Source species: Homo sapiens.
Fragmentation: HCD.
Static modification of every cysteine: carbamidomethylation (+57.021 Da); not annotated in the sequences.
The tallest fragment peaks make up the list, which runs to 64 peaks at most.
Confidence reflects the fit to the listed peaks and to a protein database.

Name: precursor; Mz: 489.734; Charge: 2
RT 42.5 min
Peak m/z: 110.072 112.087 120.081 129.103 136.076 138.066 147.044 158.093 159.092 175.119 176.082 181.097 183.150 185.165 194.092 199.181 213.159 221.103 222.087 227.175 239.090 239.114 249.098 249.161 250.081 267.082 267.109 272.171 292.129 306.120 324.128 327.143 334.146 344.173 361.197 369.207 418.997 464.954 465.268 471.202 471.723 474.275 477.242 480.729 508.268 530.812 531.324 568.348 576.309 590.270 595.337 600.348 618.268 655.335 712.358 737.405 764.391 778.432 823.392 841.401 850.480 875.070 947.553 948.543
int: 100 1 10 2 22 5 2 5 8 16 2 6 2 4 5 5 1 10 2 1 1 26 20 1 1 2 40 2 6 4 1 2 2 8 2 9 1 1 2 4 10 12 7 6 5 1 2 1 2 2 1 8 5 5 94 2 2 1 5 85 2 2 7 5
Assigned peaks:
| m/z | ion |
|---|---|
| 110.072 | Imm-H |
| 712.358 | y5 |
| 841.401 | y6 |
| 267.109 | b2 |
| 239.114 | a2 |
| 249.098 | b2-18 |
| 175.119 | y1 |
| 120.081 | Imm-F |
| 159.092 | Imm-W |
| 344.173 | y2-17 |
| 480.729 | p-18^2 |
| 655.335 | y4 |
| 823.392 | y6-18 |
| 618.268 | b5 |
| 508.268 | y3 |
| 158.093 | y1-17 |
| 471.202 | b4 |
| 306.120 | b3-18 |
| 361.197 | y2 |
| 590.270 | a5 |
| 112.087 | Imm-R-17 |
| 324.128 | b3 |
Top candidate: HEGFFWR
Est. probability: 99%
Runners-up: none
Modified residues: none; Elemental formula: C48H59N13O10; Calculated monoisotopic mass: 977.4508 Da; Intensity explained: 73%; Measured neutral mass: 977.453 Da